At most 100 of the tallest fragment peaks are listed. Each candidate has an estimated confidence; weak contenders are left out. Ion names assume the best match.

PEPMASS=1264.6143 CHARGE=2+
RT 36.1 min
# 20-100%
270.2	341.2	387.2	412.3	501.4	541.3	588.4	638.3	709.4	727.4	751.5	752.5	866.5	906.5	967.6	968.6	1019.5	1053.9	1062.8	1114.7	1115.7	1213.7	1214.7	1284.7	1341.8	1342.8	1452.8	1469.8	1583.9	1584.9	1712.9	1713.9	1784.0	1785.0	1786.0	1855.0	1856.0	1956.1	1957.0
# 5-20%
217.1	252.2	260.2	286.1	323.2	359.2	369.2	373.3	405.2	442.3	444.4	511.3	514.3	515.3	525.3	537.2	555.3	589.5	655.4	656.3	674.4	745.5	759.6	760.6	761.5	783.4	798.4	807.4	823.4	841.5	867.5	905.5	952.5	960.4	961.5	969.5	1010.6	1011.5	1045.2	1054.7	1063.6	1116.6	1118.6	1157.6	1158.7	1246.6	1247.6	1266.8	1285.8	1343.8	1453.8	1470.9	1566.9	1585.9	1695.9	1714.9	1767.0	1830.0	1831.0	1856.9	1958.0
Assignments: 260.2 y2, 373.3 y3, 444.4 y4, 501.4 y5, 588.4 y6, 751.5 y7, 866.5 y8, 967.6 y9, 1114.7 y10, 1213.7 y11, 1284.7 y12, 1341.8 y13, 1469.8 y14, 1583.9 y15, 1712.9 y16, 1784.0 y17, 1855.0 y18, 1956.1 y19, 1062.8 y21 2+, 217.1 b2, 405.2 b4, 674.4 b7, 745.5 b8, 1452.8 y14-NH3, 1566.9 y15-NH3, 1695.9 y16-NH3, 286.1 b3-H2O, 387.2 b4-H2O, 555.3 b6-H2O, 656.3 b7-H2O, 727.4 b8-H2O, 798.4 b9-H2O, 589.5 y6 iso1, 752.5 y7 iso1, 867.5 y8 iso1, 968.6 y9 iso1, 1115.7 y10 iso1, 1214.7 y11 iso1, 1285.8 y12 iso1, 1342.8 y13 iso1, 1453.8 y14-NH3 iso1, 1470.9 y14 iso1, 1584.9 y15 iso1, 1713.9 y16 iso1, 1785.0 y17 iso1, 1856.0 y18 iso1, 1957.0 y19 iso1
Candidate peptides:
- TDSTPATAAENQGAVFTDYSGAIIK	0.99
Calculated monoisotopic mass: 2527.2078 Da
Cleavages seen: 20 of 24

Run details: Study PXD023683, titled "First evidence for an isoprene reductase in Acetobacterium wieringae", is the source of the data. The sample: organism: enrichment culture (Acetobacterium wieringae and Comamonas sp.); material: cells; medium: H2/bicarbonate minimal medium; treatment: no isoprene; time: 10 days. Digestion enzyme: trypsin. These are HCD spectra acquired on Orbitrap Fusion Lumos. The fragment scans are low resolution (about ±0.5 m/z).